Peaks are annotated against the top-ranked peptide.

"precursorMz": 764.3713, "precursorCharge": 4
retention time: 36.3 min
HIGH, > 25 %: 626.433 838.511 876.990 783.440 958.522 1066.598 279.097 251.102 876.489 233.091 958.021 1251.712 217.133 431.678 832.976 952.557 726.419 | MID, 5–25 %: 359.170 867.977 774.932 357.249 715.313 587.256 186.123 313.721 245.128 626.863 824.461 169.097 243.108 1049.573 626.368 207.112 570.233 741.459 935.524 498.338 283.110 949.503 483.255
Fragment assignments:
  357.25 y3 +PIK
  626.43 y5 +LR
  313.72 y5(2+)
  741.46 y6 +D
  838.51 y7 +P
  952.56 y8 +N
  1066.60 y9 +N
  1251.71 y10 +K[Carbamidomethyl]
  726.42 y12(2+) +SI
  783.44 y13(2+) +N
  832.98 y14(2+) +V
  876.49 y15(2+) +S
  958.02 y16(2+) +Y
  279.10 b2 +YD
  935.52 y8-17
  1049.57 y9-17
  774.93 y13-17(2+)
  824.46 y14-17(2+)
  867.98 y15-17(2+)
  949.50 y16-17(2+)
  251.10 a2
  217.13 int PF-28
  243.11 int NQ
  245.13 int PF
  359.17 int PFN
  587.26 int PFNNN
  715.31 int PFNNNQ
  876.99 y15(2+) isotope
  958.52 y16(2+) isotope
Potential peptides: {"YDPFNNNQM[Oxidation]YSVNSIK[Carbamidomethyl]NNPDLRPIK": "85%"}
Precursor mass error: -3.4 ppm | Backbone bonds with an ion: 13 of 24 | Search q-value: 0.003 | Protein match: SusC-like TonB-dependent receptor (Fjoh_0403, A5FMY7) | Taxon: Flavobacterium johnsoniae

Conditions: The sample was obtained from Flavobacterium johnsoniae UW101. Peptides were generated by digestion with trypsin. Mass spectrometer used: Orbitrap Fusion Lumos.